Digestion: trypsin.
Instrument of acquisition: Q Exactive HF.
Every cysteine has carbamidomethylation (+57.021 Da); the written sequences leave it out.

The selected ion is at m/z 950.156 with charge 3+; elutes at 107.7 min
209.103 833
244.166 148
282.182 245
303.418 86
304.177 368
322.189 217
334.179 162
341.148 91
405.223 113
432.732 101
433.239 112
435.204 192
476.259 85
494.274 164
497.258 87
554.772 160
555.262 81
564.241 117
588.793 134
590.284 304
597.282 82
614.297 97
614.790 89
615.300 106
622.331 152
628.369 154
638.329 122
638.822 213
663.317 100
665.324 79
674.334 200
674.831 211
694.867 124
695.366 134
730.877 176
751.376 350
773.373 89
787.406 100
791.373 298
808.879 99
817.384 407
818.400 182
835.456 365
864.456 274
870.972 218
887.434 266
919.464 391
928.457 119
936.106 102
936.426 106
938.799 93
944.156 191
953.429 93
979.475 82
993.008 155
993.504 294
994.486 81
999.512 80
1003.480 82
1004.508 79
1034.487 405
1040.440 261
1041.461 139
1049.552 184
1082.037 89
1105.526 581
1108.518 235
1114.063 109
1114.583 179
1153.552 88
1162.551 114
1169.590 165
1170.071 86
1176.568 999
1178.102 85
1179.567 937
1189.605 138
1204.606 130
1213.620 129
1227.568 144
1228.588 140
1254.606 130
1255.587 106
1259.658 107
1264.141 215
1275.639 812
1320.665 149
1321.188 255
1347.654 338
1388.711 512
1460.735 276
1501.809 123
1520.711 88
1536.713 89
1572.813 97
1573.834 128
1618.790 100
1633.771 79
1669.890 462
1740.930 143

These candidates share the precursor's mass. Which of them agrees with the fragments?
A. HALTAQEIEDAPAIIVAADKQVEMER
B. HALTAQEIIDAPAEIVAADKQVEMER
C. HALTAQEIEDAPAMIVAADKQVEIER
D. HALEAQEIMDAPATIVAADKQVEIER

Option A: HALTAQEIEDAPAIIVAADKQVEMER. Match counts for b and y ions: 46 for A, 31 for B, 29 for C and 4 for D.

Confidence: 99%
Fragment assignments:
- y10, 1176.57
- b11, 1179.57
- b2, 209.10
- y11, 1275.64
- y9, 1105.53
- y12, 1388.71
- y15, 1669.89
- y8, 1034.49
- y7, 919.46
- b3-H2O, 304.18
- y15^2, 835.46
- b7, 751.38
- b13, 1347.65
- b11^2, 590.28
- y6, 791.37
- b9, 993.50
- b14, 1460.74
- b8, 864.46
- int. PAI, 282.18
- b10, 1108.52
- y16^2, 870.97
- b3, 322.19
- y23^2, 1264.14
- b12^2, 638.82
- b13^2+i, 674.83
- b13^2, 674.33
- y3, 435.20
- parent-H2O^3, 944.16
- y19^2, 1049.55
- b14^2, 730.88
- y21-NH3^2, 1169.59
- b5, 494.27
- b10^2, 554.77
- y18^2, 993.01
- b6, 622.33
- y24^2, 1320.67
- y16, 1740.93
- y10^2, 588.79
- y12^2+i, 695.37
- y22-H2O^2, 1204.61
- y22^2, 1213.62
- b15, 1573.83
- y12^2, 694.87
- y13, 1501.81
- y11^2, 638.33
- y4, 564.24
- b11-NH3, 1162.55
- b4-H2O, 405.22
- y20^2, 1114.06
- b8^2, 432.73
- b15^2, 787.41
- y5, 663.32
- y14, 1572.81
- y6-H2O, 773.37
- b9^2, 497.26
- y21^2, 1178.10
- b5-H2O, 476.26
- b13-H2O^2, 665.32